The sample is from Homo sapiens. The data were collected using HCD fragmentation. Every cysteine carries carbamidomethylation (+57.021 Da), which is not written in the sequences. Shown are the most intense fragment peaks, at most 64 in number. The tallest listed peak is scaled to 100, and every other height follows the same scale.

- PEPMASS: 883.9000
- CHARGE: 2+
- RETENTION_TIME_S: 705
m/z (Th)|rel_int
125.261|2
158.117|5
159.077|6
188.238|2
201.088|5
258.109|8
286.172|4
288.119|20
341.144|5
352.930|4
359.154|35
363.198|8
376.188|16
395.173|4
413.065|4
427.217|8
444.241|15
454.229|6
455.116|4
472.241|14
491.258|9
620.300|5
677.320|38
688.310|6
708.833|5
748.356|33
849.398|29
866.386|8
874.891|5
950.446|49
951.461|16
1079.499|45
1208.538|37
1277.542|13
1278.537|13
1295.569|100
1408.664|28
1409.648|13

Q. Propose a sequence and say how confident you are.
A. TGEALSEETTAGEQSTR [90%]

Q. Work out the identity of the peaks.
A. y3+ at 363.198, y4+ at 491.258, y5+ at 620.300, y6+ at 677.320, y7+ at 748.356, y8+ at 849.398, y9+ at 950.446, y10+ at 1079.499, y11+ at 1208.538, y12+ at 1295.569, y13+ at 1408.664, b2+ at 159.077, b3+ at 288.119, b4+ at 359.154, b5+ at 472.241, b7+ at 688.310, y12-H2O+ at 1277.542, y12-NH3+ at 1278.537, b4-H2O+ at 341.144, b5-H2O+ at 454.229, p-H2O++ at 874.891, EA internal at 201.088, EQ internal at 258.109